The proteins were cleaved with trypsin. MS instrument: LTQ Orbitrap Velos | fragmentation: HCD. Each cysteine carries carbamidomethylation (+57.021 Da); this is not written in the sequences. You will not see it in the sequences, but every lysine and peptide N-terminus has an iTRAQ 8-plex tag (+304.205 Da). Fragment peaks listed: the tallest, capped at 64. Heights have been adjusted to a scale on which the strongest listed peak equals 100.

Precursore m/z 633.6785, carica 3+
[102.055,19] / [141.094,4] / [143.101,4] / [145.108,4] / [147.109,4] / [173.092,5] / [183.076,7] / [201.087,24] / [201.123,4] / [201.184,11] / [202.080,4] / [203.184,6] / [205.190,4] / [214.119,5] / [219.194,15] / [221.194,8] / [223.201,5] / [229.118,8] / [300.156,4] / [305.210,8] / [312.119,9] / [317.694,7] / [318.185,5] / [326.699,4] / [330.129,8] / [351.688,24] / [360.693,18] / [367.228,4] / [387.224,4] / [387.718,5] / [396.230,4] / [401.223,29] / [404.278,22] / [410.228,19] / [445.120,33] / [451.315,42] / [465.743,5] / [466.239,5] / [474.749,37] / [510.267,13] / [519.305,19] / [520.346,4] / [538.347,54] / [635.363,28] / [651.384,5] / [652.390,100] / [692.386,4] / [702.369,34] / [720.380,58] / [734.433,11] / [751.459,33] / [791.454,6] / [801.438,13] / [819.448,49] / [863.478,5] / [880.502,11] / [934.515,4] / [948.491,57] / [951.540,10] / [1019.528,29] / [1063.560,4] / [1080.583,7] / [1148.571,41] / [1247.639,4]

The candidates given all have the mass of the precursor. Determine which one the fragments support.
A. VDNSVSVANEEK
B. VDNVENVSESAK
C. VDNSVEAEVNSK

Choose C, VDNSVEAEVNSK. Counting the matched b and y ions gives 6 for A, 3 for B and 16 for C.

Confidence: 99%
Identified fragments:
y1: 451.315
y2: 538.347
y3: 652.390
y3^2: 326.699
y4: 751.459
y5: 880.502
y6: 951.540
y7: 1080.583
b1: 404.278
b2: 519.305
b4: 720.380
b5: 819.448
b6: 948.491
b7: 1019.528
b8: 1148.571
b9: 1247.639
y3-NH3: 635.363
y3-H2O^2: 317.694
y3-NH3^2: 318.185
y4-NH3: 734.433
y4-H2O^2: 367.228
y5-NH3: 863.478
y6-NH3: 934.515
y7-NH3: 1063.560
b4-H2O: 702.369
b5-H2O: 801.438
a4: 692.386
a5: 791.454
internal EA-CO: 173.092
internal EA-H2O: 183.076
internal EA: 201.087
internal VE-CO: 201.123
internal NS: 202.080
internal VN: 214.119
internal VE: 229.118
internal VEA: 300.156
internal EAE-H2O: 312.119
internal EAE: 330.129
imm(E): 102.055
whole tag: 305.210